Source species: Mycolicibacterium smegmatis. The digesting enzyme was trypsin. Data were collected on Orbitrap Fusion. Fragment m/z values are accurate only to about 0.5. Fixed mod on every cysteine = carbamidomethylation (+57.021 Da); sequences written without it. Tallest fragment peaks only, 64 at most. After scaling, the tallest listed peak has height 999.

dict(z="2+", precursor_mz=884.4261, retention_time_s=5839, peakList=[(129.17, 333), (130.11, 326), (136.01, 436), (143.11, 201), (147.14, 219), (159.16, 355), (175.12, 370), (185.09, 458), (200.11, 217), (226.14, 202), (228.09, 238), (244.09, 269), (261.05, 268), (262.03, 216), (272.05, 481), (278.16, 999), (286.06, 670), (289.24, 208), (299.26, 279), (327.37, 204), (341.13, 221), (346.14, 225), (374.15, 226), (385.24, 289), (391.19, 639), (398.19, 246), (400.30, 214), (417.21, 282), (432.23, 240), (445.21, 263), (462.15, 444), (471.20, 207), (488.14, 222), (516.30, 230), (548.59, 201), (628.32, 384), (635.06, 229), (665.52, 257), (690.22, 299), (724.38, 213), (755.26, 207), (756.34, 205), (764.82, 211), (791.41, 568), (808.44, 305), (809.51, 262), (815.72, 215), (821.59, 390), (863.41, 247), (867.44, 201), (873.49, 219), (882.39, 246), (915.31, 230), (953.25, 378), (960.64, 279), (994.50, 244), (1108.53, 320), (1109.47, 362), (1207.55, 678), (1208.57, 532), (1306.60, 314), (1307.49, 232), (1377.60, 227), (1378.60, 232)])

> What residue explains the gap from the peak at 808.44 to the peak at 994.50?
Gap 186.06: tryptophan (W), residue mass 186.08.

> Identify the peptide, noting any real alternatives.
YNLAVVNWFNEEGGR
Chance of being right: 99%

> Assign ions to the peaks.
159.16,imm. W
175.12,y1
261.05,b2-NH3
278.16,b2
289.24,y3
374.15,b3-NH3
391.19,b3
445.21,b4-NH3
462.15,b4
808.44,y7
960.64,b8
994.50,y8
1108.53,y9
1207.55,y10
1208.57,y10 isotope
1306.60,y11
1307.49,y11 isotope
1377.60,y12
1378.60,y12 isotope

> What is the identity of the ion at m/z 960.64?
The signal at m/z 960.64 is annotated b8: the first 8 residues (YNLAVVNW), charge 1+.

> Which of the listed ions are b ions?
b2, b3, b4 and b8.